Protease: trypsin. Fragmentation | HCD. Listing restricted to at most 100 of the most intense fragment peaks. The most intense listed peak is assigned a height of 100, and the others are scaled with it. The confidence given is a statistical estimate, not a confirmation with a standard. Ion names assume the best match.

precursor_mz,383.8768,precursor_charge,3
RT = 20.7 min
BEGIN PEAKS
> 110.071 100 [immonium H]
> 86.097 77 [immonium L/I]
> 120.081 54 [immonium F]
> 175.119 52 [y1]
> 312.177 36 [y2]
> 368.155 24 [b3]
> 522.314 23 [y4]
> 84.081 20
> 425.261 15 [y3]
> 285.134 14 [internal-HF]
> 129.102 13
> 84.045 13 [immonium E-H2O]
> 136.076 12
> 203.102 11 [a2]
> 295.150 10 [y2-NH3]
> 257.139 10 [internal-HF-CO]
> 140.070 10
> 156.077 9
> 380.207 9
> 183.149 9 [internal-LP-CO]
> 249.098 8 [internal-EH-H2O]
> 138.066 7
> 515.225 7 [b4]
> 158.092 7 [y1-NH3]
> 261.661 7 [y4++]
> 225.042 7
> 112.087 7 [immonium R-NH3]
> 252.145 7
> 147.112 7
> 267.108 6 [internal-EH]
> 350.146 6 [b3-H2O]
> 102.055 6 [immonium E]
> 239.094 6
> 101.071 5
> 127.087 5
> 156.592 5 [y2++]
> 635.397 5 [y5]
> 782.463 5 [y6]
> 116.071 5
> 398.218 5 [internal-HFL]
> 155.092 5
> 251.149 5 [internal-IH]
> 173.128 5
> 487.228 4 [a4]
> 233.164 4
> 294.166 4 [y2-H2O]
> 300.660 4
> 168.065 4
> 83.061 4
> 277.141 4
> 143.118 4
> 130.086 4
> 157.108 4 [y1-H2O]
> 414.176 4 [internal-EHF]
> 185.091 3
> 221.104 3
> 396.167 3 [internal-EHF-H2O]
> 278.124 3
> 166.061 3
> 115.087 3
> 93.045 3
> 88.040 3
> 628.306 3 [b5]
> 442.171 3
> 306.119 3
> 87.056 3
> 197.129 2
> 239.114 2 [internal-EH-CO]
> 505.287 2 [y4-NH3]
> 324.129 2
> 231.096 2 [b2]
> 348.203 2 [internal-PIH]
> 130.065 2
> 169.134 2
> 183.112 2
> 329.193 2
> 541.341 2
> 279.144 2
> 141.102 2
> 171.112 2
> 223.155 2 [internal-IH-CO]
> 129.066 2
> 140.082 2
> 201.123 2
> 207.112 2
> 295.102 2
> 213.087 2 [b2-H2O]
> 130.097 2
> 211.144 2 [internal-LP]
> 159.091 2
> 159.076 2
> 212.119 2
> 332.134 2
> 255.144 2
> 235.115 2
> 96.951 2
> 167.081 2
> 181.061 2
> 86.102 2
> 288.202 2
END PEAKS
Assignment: TEHFLPIHR (0.99)
Chemical formula: C53H80N16O13
Error: -0.4 ppm
Bonds covered: 7 of 8
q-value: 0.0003
Precursor neutral mass: 1148.609 Da
Order not shown by the fragments: T1-E2